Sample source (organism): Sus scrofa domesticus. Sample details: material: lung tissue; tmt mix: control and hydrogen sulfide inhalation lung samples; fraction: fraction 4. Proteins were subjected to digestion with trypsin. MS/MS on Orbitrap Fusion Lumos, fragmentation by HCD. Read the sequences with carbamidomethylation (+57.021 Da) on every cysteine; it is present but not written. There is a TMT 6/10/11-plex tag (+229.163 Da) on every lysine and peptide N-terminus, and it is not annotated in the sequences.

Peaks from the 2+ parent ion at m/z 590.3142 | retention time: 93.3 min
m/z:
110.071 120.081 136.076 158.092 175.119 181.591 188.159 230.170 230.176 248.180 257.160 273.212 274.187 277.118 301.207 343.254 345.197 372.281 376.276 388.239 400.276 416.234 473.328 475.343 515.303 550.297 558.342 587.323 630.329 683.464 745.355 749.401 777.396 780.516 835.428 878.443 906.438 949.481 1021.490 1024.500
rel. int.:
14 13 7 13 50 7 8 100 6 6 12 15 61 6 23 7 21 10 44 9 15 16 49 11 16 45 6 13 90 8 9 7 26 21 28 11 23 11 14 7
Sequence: DAVDFEVR
ID confidence: near certain
Also possible: nothing close
PTMs: only the fixed ones; Molecular formula: C49[13C]4H83N12[15N]O17; Calculated mass: 1178.6134 Da; Backbone bonds with an ion: 7 of 7; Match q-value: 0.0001; Residues the ladder does not order: none
Matched peaks: imm(F) at 120.08, y1-NH3 at 158.09, y1 at 175.12, whole tag at 230.17, y2-NH3 at 257.16, y2 at 274.19, internal FE at 277.12, b1 at 345.20, a2 at 388.24, b2 at 416.23, b3 at 515.30, y4 at 550.30, b4 at 630.33, a5 at 749.40, b5 at 777.40, y7 at 835.43, a6 at 878.44, b6 at 906.44